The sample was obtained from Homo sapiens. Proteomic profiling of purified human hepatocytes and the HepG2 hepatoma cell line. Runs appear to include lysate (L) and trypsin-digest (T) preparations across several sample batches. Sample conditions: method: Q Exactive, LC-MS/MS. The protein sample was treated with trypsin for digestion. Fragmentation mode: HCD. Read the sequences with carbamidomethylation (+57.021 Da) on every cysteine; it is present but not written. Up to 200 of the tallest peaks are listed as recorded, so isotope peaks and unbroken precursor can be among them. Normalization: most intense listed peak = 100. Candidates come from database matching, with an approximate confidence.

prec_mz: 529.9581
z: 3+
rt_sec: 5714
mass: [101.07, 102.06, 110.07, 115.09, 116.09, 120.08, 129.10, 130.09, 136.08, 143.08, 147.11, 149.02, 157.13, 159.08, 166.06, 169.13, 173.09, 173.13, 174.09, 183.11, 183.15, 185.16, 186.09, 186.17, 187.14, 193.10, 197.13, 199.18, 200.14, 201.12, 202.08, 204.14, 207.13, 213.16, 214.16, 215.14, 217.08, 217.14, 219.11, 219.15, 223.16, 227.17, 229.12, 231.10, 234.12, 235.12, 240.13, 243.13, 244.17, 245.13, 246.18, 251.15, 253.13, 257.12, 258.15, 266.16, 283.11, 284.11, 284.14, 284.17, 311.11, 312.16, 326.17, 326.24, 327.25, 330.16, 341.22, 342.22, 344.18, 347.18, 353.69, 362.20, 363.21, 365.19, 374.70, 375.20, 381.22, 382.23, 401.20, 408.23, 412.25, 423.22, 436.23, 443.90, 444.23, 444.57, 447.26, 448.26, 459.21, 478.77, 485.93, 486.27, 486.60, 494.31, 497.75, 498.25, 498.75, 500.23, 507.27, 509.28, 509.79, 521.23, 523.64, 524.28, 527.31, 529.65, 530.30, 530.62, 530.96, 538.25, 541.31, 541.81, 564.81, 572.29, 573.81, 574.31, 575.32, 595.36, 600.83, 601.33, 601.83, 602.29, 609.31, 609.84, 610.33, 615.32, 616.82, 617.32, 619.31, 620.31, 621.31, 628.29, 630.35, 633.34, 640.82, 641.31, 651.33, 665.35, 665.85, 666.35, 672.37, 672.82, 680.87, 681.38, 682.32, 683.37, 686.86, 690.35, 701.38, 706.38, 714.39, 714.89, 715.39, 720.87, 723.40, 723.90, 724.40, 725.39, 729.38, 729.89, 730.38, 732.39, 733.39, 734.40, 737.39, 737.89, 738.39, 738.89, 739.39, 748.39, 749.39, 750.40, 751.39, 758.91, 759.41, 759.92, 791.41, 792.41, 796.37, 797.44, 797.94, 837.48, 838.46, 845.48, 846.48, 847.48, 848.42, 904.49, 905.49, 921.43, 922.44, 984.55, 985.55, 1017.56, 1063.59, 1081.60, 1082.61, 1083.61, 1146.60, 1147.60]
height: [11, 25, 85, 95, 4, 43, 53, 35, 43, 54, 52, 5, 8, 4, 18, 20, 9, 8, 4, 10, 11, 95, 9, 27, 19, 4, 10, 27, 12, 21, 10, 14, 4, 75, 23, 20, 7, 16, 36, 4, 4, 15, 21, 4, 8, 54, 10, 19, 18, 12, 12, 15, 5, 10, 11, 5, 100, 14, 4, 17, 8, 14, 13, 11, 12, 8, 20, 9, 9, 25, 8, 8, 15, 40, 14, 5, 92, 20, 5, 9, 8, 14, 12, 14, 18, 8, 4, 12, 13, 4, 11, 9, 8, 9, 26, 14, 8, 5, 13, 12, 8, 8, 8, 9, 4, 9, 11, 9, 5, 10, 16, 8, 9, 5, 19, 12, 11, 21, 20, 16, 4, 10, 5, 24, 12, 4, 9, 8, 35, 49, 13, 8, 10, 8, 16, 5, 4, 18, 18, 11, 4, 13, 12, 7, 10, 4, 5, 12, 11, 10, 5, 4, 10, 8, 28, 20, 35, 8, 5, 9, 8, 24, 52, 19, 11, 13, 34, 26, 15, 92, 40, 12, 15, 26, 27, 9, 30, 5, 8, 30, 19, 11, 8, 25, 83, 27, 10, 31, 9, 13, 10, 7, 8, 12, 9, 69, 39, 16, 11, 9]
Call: AANIHPFIETLPHK
Match probability: 99%
Mods: none | Chemical formula: C74H114N20O19 | Calculated monoisotopic mass: 1586.8569 Da | Precursor error: -2.8 ppm | Bond coverage: 13 of 13 | Order not fixed by the main ion series: none
What each peak is:
147.11	y1
284.17	y2
381.22	y3
494.31	y4
595.36	y5
724.40	y6
837.48	y7
984.55	y8
1081.60	y9
541.31	y9++
609.84	y10++
723.40	y12++
758.91	y13++
143.08	b2
257.12	b3
507.27	b5
751.39	b7
129.10	y1-H2O
130.09	y1-NH3
266.16	y2-H2O
363.21	y3-H2O
353.69	y6-H2O++
1063.59	y9-H2O
600.83	y10-H2O++
714.39	y12-H2O++
245.13	b5-H2O++
115.09	a2
524.28	prec-NH3+++
326.17	int. IET-H2O
344.18	int. IET
365.19	int. NIH
436.23	int. ANIH
701.38	int. PFIETL
102.06	imm(E)
110.07	imm(H)
120.08	imm(F)
116.09	a2 isotope
382.23	y3 isotope
541.81	y9++ isotope
601.33	y10-H2O++ isotope
601.83	y10-H2O++ 2nd isotope
714.89	y12-H2O++ isotope
723.90	y12++ isotope
759.41	y13++ isotope
759.92	y13++ 2nd isotope
985.55	y8 isotope
1082.61	y9 isotope
1083.61	y9 2nd isotope